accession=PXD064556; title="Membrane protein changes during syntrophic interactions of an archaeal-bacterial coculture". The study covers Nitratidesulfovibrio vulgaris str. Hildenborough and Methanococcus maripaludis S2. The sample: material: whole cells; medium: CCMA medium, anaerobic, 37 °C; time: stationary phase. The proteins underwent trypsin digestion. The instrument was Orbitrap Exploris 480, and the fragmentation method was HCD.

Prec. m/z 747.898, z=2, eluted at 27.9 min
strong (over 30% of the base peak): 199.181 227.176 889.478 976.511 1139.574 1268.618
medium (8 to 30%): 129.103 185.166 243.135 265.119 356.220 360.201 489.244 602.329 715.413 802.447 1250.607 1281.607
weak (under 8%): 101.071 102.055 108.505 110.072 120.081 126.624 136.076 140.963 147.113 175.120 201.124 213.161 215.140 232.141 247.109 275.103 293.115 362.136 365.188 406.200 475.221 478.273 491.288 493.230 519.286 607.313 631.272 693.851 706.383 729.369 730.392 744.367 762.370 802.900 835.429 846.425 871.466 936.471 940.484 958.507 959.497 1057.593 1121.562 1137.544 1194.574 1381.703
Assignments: 175.120: y1, 232.141: y2, 360.201: y3, 489.244: y4, 602.329: y5, 715.413: y6, 802.447: y7, 889.478: y8, 976.511: y9, 1139.574: y10, 1268.618: y11, 1381.703: y12, 227.176: b2, 356.220: b3, 519.286: b4, 871.466: y8-H2O, 958.507: y9-H2O, 1121.562: y10-H2O, 1250.607: y11-H2O, 762.370: b7-H2O, 199.181: a2, 491.288: a4, 201.124: int. SL, 215.140: int. IE-CO, 243.135: int. IE, 265.119: int. EY-CO, 275.103: int. EY-H2O, 293.115: int. EY, 406.200: int. IEY, 493.230: int. IEYS, 101.071: immonium Q, 102.055: immonium E, 136.076: immonium Y
Likeliest peptide: IIEYSSSLLEQGR (0.99)
Modifications: none | Calculated mass: 1493.7726 Da | Matched intensity: 83% | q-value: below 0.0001 | Protein: Arginine N-succinyltransferase, beta subunit, putative (DVU_1592, Q72BP2) | Stretches of unproven order: none